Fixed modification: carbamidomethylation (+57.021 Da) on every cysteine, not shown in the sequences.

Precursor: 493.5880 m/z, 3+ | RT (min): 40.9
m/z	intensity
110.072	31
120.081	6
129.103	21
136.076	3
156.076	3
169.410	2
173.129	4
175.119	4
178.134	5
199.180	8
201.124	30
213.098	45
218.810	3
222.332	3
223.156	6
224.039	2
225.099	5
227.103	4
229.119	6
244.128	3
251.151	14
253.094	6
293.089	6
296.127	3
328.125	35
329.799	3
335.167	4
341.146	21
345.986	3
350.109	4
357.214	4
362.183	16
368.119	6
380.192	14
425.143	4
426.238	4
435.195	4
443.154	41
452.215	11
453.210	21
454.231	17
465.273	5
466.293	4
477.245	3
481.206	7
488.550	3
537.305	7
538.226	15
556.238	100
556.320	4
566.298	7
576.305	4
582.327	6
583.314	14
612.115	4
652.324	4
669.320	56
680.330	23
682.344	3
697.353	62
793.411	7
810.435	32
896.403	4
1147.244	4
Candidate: DLKPENILLDDHG
Posterior probability: 0.99
Calculated mass: 1477.7413 Da; Precursor mass error: +0.6 ppm; Explained intensity: 71%; Bonds covered: 9 of 12; Source protein: G protein-coupled receptor kinase 6 (GRK6, P43250); Protein positions: 311-323; Organism: Homo sapiens
Peak assignments: 110.072 = immonium H, 201.124 = a2, 213.098 = y2, 225.099 = DH-CO internal, 227.103 = PE internal, 229.119 = b2, 253.094 = DH internal, 328.125 = y3, 335.167 = y6^2, 341.146 = PEN internal, 357.214 = b3, 368.119 = DDH internal, 425.143 = y4-H2O, 443.154 = y4, 454.231 = PENI internal, 481.206 = LDDH internal, 538.226 = y5-H2O, 556.238 = y5, 583.314 = b5, 669.320 = y6, 680.330 = b6-NH3, 697.353 = b6, 793.411 = b7-NH3, 810.435 = b7

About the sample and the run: Sample: Homo sapiens. Method used for fragmentation: HCD.